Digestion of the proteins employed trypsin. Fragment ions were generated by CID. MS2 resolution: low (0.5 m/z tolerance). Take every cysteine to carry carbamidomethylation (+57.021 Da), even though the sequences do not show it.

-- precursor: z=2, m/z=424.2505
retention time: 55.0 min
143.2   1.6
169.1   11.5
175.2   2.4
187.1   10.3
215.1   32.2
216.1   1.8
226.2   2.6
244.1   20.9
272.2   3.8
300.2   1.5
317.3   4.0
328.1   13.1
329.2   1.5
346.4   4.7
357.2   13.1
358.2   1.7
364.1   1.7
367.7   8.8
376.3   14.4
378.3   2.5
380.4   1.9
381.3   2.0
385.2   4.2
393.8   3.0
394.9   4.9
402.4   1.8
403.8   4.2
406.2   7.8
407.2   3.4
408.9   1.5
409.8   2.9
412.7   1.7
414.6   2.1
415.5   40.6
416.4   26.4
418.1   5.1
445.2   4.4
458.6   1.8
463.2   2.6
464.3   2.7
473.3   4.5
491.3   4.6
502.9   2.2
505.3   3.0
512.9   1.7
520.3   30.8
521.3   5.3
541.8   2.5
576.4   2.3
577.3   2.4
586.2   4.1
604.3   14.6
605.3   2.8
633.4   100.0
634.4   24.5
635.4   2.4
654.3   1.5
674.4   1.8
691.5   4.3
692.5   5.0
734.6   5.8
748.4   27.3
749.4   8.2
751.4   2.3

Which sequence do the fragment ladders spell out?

The precursor at m/z 424.2505 with charge 2+ has a neutral mass of 846.486 Da.

The y-ion series, read from the C-terminus, with a start of 19.018 (water plus a proton):
y2 244.1: +225.1 = a gap that fits K/Q + P (order open)
y3 357.2: +113.1 = L/I
y4 520.3: +163.1 = Y
y5 633.4: +113.1 = L/I
y6 748.4: +115.0 = D
From the last y ion to the intact peptide (MH+): 99.1 = V

b series, N-terminal residue first, counted from a proton (1.007):
b2 215.1: +214.1 = a gap that fits D + V, or L/I + T (order open)
b3 328.1: +113.0 = L/I
b4 491.3: +163.2 = Y
b5 604.3: +113.0 = L/I
From the final b ion to the full peptide (MH+, water subtracted): 225.2 = a gap that fits K/Q + P (order open)

That gives VDLYL(225.1 Da); these steps do not settle the rest. Any L could be I.

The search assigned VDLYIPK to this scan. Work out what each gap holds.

The gap of 225.1 is PK, calculated 225.148.
Peptide mass: 846.485 Da (calculated).

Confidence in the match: 99%
Peak labels: 633.4 [y5] | 415.5 [prec-H2O²⁺] | 215.1 [b2] | 520.3 [y4] | 748.4 [y6] | 634.4 [y5 iso1] | 244.1 [y2] | 604.3 [b5] | 328.1 [b3] | 357.2 [y3] | 187.1 [a2] | 749.4 [y6 iso1] | 521.3 [y4 iso1] | 491.3 [b4] | 473.3 [b4-H2O] | 586.2 [b5-H2O] | 605.3 [b5 iso1] | 226.2 [y2-H2O] | 358.2 [y3 iso1]